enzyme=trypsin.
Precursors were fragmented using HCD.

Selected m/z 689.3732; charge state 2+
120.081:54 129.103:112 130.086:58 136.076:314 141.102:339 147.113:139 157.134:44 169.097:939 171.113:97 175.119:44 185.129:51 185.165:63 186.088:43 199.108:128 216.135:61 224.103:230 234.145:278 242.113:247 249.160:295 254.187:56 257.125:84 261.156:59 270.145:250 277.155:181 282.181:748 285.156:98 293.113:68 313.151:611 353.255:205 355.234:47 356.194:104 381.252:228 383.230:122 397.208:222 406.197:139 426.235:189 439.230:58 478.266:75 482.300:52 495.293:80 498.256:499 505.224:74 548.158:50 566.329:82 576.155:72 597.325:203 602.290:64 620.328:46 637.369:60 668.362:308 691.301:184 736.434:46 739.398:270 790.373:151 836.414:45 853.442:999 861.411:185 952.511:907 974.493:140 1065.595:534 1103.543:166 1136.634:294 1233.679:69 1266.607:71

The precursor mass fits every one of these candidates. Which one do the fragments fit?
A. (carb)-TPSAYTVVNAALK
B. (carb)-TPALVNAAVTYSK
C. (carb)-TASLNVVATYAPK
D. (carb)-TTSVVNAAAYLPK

Answer: B

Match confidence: 99%
Fragment annotation: 147.11 [y1], 234.15 [y2], 397.21 [y3], 498.26 [y4], 597.33 [y5], 668.36 [y6], 739.40 [y7], 853.44 [y8], 952.51 [y9], 1065.60 [y10], 1136.63 [y11], 1233.68 [y12], 242.11 [b2], 313.15 [b3], 426.24 [b4], 129.10 [y1-H2O], 130.09 [y1-NH3], 216.14 [y2-H2O], 836.41 [y8-NH3], 224.10 [b2-H2O], 285.16 [a3], 141.10 [internal PA-CO], 157.13 [internal AL-CO], 169.10 [internal PA], 171.11 [internal AV], 185.13 [internal AL], 186.09 [internal NA], 257.13 [internal NAA], 282.18 [internal PAL], 356.19 [internal VNAA], 381.25 [internal PALV], 495.29 [internal PALVN], 566.33 [internal PALVNA], 136.08 [imm Y]